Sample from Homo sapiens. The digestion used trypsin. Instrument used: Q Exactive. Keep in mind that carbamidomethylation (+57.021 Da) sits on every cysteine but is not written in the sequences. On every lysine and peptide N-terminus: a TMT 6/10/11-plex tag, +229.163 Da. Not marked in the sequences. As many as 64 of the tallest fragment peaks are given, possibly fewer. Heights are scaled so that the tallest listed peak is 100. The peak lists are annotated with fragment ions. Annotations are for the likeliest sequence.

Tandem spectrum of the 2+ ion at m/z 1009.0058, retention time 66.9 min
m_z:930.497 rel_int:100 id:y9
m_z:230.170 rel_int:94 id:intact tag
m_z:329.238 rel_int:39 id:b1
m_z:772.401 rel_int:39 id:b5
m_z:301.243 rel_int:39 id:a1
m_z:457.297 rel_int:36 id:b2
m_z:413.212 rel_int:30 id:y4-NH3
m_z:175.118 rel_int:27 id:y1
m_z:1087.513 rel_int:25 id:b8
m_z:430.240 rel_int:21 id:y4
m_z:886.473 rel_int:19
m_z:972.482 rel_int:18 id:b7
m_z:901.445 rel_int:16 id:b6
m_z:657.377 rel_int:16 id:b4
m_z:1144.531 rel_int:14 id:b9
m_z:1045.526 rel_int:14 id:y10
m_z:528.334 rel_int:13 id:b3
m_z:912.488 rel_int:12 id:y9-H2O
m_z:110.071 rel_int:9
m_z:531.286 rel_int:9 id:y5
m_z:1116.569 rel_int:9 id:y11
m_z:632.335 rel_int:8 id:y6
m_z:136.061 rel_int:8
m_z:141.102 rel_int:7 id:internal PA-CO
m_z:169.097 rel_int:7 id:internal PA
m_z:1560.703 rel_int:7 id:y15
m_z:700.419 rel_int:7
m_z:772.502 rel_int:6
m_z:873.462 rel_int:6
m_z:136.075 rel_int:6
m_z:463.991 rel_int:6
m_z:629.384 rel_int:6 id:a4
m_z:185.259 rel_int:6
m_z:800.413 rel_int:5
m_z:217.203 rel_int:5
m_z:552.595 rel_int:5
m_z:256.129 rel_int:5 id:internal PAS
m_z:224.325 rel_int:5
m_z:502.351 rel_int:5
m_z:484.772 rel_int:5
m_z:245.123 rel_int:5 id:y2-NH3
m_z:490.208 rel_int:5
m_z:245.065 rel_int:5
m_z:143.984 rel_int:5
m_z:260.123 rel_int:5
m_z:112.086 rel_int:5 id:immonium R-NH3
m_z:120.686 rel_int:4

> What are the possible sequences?
VQAEDEAN(deam)GLQTTPASR (0.99)

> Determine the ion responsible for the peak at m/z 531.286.
The peak at m/z 531.286 is the ion y5, which here means the last 5 residues (TPASR), charge 1+.

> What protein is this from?
CAP-Gly domain-containing linker protein 1 (CLIP1, P30622), residues 128 to 144.

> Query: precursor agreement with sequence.
Calc. m/z 1009.0054, error +0.4 ppm.